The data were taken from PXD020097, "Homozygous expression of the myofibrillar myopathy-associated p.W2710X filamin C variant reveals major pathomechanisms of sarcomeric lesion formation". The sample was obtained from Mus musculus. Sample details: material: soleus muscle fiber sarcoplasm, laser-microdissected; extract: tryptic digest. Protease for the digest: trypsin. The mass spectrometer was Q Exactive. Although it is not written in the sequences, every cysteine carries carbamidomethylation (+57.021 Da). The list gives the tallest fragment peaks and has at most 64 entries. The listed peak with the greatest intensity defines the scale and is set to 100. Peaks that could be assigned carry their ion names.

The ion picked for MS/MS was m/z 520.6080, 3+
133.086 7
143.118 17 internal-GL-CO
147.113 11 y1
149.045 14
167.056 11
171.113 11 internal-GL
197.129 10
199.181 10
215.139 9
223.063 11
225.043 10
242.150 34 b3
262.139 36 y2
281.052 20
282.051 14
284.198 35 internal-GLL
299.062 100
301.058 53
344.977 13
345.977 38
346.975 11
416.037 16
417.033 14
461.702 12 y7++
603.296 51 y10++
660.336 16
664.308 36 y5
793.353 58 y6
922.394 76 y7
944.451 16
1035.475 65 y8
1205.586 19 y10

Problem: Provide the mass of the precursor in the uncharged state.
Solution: The calculation (m/z − 1.00728) × 3 returns 1558.802 Da.

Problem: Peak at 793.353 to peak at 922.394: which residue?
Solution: Difference 129.041, in line with glutamate (E) (residue mass 129.043).

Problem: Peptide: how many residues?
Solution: 14 residues in total.

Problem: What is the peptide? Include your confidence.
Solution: AGLLGLLEEMRDDK
Estimated confidence: very high

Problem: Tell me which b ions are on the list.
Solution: b3.

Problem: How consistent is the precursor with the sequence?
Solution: The deviation from the calculated m/z of 520.6081 is -0.2 ppm.